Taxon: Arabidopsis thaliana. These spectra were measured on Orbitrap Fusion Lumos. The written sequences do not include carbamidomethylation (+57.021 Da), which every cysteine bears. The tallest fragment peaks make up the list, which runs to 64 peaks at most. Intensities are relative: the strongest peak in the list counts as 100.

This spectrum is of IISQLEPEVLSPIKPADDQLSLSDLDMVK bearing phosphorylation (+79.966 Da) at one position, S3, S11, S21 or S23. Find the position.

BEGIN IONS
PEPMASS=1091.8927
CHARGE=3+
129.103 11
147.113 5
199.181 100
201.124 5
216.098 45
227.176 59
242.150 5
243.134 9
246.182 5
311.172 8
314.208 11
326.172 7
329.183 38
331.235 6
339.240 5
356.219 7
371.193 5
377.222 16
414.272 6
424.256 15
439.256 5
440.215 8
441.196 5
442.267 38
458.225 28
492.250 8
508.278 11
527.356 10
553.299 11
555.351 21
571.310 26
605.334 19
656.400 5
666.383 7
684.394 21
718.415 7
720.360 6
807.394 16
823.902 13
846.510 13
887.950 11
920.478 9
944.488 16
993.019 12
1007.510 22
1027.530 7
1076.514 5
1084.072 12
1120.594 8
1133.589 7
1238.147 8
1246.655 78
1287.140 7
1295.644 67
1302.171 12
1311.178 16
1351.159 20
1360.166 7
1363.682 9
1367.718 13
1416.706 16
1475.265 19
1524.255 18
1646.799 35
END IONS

The evidence from b4 at 442.267, b6 at 684.394 and y23²⁺ at 1295.644 fits S11 and not S3. The fragment evidence, y17²⁺ at 944.488, y9 at 1007.510 and y15 at 1646.799, agrees with S11 but not with S21. ion(s): y17²⁺ at 944.488, y9 at 1007.510 and y15 at 1646.799 | fits: S11 | does not fit: S23. IISQLEPEVLS(ph)PIKPADDQLSLSDLDMVK, modified at S11.

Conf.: 99%
Fragment assignments: {"129.103": "y1-H2O", "147.113": "y1", "199.181": "a2", "201.124": "int(IS)", "216.098": "int(SQ)", "227.176": "b2", "242.150": "int(QL)", "243.134": "int(LE)", "246.182": "y2", "311.172": "int(ISQ-H2O)", "314.208": "b3", "326.172": "int(PEV)", "329.183": "int(ISQ)", "339.240": "int(PIK)", "371.193": "int(QLE)", "377.222": "y3", "414.272": "a4", "424.256": "b4-H2O", "439.256": "int(PEVL)", "442.267": "b4", "458.225": "int(SQLE)", "492.250": "y4", "527.356": "a5", "555.351": "b5", "605.334": "y5", "656.400": "a6", "666.383": "b6-H2O", "684.394": "b6", "720.360": "y6", "807.394": "y7", "823.902": "y15²⁺", "887.950": "y16²⁺", "920.478": "y8", "944.488": "y17²⁺", "993.019": "y18²⁺", "1007.510": "y9", "1027.530": "y19-H3PO4²⁺", "1076.514": "y19²⁺", "1084.072": "y20-H3PO4²⁺", "1120.594": "y10", "1246.655": "y23-H3PO4²⁺", "1287.140": "y23-NH3²⁺", "1295.644": "y23²⁺", "1311.178": "y24-H3PO4²⁺", "1351.159": "y24-H2O²⁺", "1360.166": "y24²⁺", "1363.682": "y12", "1367.718": "y25-H3PO4²⁺", "1416.706": "y25²⁺", "1475.265": "y27-H3PO4²⁺", "1524.255": "y27²⁺", "1646.799": "y15"}